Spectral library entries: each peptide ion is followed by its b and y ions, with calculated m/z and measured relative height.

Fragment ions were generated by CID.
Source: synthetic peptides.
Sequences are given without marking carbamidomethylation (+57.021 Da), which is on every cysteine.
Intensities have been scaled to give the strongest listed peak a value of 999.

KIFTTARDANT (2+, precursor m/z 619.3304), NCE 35
234.1084 15 y(2)
242.1863 65 b(2)
296.1787 2 b(5)²⁺
305.1456 9 y(3)
324.1590 2 y(6)²⁺
331.6972 1 b(6)²⁺
389.2547 51 b(3)
409.7478 7 b(7)²⁺
420.1725 9 y(4)
425.2067 4 y(8)²⁺
490.3024 51 b(4)
498.7409 8 y(9)²⁺
502.7798 59 b(9)²⁺
555.2829 37 y(10)²⁺
559.8013 345 b(10)²⁺
576.2736 77 y(5)
591.3501 45 b(5)
647.3107 165 y(6)
662.3872 23 b(6)
748.3584 226 y(7)
818.4883 46 b(7)
849.4061 349 y(8)
933.5153 111 b(8)
996.4745 999 y(9)
1004.5524 72 b(9)
1109.5586 410 y(10)
1118.5953 17 b(10)

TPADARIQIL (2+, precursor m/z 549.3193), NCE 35
199.1077 63 b(2)
245.1860 126 y(2)
270.1448 56 b(3)
306.6586 1 b(6)²⁺
357.2371 4 y(6)²⁺
363.2007 12 b(7)²⁺
373.2445 24 y(3)
385.1718 121 b(4)
427.2299 559 b(8)²⁺
450.2691 23 y(8)²⁺
456.2089 27 b(5)
483.7720 999 b(9)²⁺
486.3286 24 y(4)
498.7955 482 y(9)²⁺
612.3100 59 b(6)
642.4297 62 y(5)
713.4669 136 y(6)
725.3940 95 b(7)
828.4938 145 y(7)
853.4526 382 b(8)
899.5309 208 y(8)
966.5367 56 b(9)
996.5837 13 y(9)

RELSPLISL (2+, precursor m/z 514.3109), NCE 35
219.1339 526 y(2)
286.1510 3 b(2)
332.2180 68 y(3)
348.7056 4 b(6)²⁺
399.2350 12 b(3)
405.2476 218 b(7)²⁺
445.3021 3 y(4)
448.7636 889 b(8)²⁺
486.2671 195 b(4)
542.3548 78 y(5)
583.3198 3 b(5)
629.3868 10 y(6)
696.4039 169 b(6)
742.4709 12 y(7)
809.4880 999 b(7)
896.5200 100 b(8)

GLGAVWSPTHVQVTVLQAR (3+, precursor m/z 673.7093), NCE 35
228.1343 16 b(3)
244.1530 2 y(4)²⁺
246.1561 3 y(2)
293.6872 1 y(5)²⁺
299.1714 41 b(4)
344.2110 2 y(6)²⁺
374.2146 11 y(3)
398.2398 98 b(5)
487.2987 30 y(4)
507.3087 2 y(9)²⁺
553.2931 5 b(11)²⁺
584.3191 60 b(6)
586.3671 19 y(5)
617.3224 216 b(12)²⁺
626.3621 12 y(11)²⁺
674.8884 1 y(12)²⁺
687.4148 30 y(6)
717.3804 7 b(14)²⁺
718.4044 218 y(13)²⁺
766.9146 9 b(15)²⁺
768.4039 2 b(8)
786.4832 19 y(7)
811.4441 999 y(14)²⁺
823.4567 10 b(16)²⁺
860.9783 322 y(15)²⁺
869.4516 6 b(9)
887.4860 6 b(17)²⁺
896.4968 26 y(16)²⁺
914.5418 23 y(8)
925.0076 102 y(17)²⁺
981.5496 1 y(18)²⁺
1006.5105 3 b(10)
1013.6102 9 y(9)
1105.5789 3 b(11)
1150.6691 2 y(10)
1233.6375 2 b(12)
1251.7168 1 y(11)
1332.7059 1 b(13)
1645.9060 1 b(16)